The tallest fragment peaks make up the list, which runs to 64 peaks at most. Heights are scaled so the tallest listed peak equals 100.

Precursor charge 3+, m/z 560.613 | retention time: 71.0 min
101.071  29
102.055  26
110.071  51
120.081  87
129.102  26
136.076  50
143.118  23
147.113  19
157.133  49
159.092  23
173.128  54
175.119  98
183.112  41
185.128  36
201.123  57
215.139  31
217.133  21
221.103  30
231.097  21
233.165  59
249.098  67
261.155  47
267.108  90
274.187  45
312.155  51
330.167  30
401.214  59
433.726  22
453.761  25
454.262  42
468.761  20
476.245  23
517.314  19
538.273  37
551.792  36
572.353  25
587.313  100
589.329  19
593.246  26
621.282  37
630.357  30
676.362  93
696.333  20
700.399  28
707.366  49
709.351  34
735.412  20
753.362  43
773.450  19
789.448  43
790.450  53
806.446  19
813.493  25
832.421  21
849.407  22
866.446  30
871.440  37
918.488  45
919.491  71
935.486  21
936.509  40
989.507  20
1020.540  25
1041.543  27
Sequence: EHPFQGLSFVHPER [90%]
PTMs: none
Molecular formula: C77H110N22O21
Calculated monoisotopic mass: 1678.8216 Da
Explained intensity: 30%
Cleavages seen: 6 of 13
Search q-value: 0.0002
Residues whose order the peaks leave open: E1-H2, P3-Q5, G6-L7, S8-V10, P12-E13
Peaks accounted for:
- 101.071: immonium Q
- 102.055: a1
- 110.071: immonium H
- 120.081: immonium F
- 175.119: y1
- 249.098: b2-H2O
- 267.108: b2
- 401.214: y3
- 538.273: y4
- 621.282: b5-H2O
- 707.366: y12 2+
- 753.362: b13 2+
- 871.440: y7
- 1041.543: y9
Probable second peptide in the scan: VTEISLSDVR (2+), giving b2 201.123, y2 274.187, b3 330.167, y4 476.245, y5 589.329, y6 676.362, y7 789.448, y8 918.488

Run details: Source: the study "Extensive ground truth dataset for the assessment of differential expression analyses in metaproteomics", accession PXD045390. Peptides were generated by digestion with trypsin. Instrument and fragmentation method: Orbitrap Exploris 480, HCD.